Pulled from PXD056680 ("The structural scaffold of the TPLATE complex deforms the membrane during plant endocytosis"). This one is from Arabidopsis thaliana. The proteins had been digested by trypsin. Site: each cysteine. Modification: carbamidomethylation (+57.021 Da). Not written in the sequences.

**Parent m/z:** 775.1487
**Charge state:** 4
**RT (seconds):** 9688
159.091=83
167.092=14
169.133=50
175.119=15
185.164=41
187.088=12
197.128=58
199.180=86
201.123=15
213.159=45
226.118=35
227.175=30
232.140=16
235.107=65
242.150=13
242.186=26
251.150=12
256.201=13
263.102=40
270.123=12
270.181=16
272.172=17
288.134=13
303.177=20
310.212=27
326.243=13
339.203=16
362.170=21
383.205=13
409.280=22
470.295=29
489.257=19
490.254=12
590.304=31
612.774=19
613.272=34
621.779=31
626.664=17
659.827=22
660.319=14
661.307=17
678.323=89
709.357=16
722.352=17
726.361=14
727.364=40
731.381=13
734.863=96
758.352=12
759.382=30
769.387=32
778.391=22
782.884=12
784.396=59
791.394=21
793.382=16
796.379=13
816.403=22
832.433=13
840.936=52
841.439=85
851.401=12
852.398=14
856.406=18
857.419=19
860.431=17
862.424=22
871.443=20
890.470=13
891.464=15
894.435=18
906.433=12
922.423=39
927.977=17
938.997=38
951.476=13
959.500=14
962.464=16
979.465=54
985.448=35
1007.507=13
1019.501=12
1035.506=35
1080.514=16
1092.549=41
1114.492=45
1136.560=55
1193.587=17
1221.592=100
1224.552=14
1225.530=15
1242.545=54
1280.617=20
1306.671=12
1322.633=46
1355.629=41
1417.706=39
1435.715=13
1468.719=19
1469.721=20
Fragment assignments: 175.12 (y1), 232.14 (y2), 303.18 (y3), 489.26 (y4), 590.30 (y5), 727.36 (y6), 856.41 (y7), 985.45 (y8), 1114.49 (y9), 1242.55 (y10), 621.78 (y10(2+)), 1355.63 (y11), 678.32 (y11(2+)), 1468.72 (y12), 734.86 (y12(2+)), 784.40 (y13(2+)), 840.94 (y14(2+)), 890.47 (y15(2+)), 939.00 (y16(2+)), 263.10 (b2), 362.17 (b3), 759.38 (b6), 816.40 (b7), 979.47 (b8), 1092.55 (b9), 1221.59 (b10), 659.83 (b11(2+)), 1417.71 (b12), 709.36 (b12(2+)), 1225.53 (y10-17), 612.77 (y10-18(2+)), 832.43 (y14-17(2+)), 235.11 (a2), 951.48 (a8), 169.13 (int PV-28), 185.16 (int VI-28), 197.13 (int PV), 199.18 (int IL-28), 213.16 (int VI), 227.18 (int IL), 242.15 (int LQ), 251.15 (int LH), 270.12 (int TW-18), 288.13 (int TW), 310.21 (int PVI), 326.24 (int IVI), 409.28 (int PVIV), 159.09 (Imm-W), 841.44 (y14(2+) M+1), 1469.72 (y12 M+1)
What it could be:
1) DFVFLHGYIEPVIVILQEEEHTWAGR, firm, 99%
Mods: none | Calculated monoisotopic mass: 3096.5709 Da | Precursor mass error: -1.7 ppm | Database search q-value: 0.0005 | Measured neutral mass: 3096.566 Da | Order not fixed by the main ion series: D1-F2, F4-H6